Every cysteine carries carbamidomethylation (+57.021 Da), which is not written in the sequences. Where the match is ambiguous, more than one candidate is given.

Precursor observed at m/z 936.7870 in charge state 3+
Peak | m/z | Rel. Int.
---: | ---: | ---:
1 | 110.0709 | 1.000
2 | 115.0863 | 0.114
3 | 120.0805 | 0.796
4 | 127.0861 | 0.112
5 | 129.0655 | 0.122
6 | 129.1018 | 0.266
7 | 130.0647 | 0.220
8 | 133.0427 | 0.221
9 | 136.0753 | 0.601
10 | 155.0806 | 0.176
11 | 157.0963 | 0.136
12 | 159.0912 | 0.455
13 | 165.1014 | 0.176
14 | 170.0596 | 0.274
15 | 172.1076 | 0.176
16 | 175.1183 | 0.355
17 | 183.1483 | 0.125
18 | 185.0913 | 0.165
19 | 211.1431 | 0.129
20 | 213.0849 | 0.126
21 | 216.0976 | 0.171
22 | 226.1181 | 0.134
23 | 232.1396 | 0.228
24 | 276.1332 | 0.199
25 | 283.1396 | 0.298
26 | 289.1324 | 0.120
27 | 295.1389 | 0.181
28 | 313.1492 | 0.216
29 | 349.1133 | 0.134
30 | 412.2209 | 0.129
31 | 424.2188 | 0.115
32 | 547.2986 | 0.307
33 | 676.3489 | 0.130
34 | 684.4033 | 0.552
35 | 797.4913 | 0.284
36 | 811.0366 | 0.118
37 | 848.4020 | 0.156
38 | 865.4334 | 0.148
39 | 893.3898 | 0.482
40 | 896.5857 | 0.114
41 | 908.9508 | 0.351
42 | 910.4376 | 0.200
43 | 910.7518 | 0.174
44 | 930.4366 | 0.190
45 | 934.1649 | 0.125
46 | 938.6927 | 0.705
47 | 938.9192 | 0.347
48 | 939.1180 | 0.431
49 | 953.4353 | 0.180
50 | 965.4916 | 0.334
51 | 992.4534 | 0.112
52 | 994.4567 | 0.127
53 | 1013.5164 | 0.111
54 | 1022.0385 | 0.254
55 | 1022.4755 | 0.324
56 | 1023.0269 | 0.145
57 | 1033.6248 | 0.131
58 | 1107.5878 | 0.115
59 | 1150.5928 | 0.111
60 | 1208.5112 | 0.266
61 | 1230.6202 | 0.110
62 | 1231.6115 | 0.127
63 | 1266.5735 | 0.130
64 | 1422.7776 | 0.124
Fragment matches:
immonium H 110.0709
immonium Y 136.0753
y6 684.4033
y1 175.1183
y16 2+ 908.9508
y17 2+ 965.4916
y7 797.4913
y18 2+ 1022.0385
y2 232.1396
immonium C(cam) 133.0427
y15 2+ 865.4334
b3 349.1133
y9 1033.6248
b9 992.4534
y18-NH3 2+ 1013.5164
y21 2+ 1150.5928
y22 2+ 1230.6202
Sequences that fit:
#1 NSM(ox)CSGLIISSGYQCTHVLPILEGR [99%]
Mods: oxidation on M3
Molecular formula: C118H194N34O39S3
Calculated monoisotopic mass: 2807.3405 Da
Precursor mass error: -0.5 ppm
Bond coverage: 11 of 24
Protein match: Actin-related protein 5 (ACTR5, Q9H9F9)
Position in protein: 178-202
Precursor neutral mass: 2807.339 Da

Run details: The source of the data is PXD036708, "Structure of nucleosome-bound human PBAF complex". The sample analysed here came from Homo sapiens. The sample: strain: Expi293F; material: purified recombinant PBAF complex bound to acetylated nucleosome; treatment: DSS cross-linking with ADP-BeF3. Digestion protease: trypsin. Run on Q Exactive, fragmented with HCD.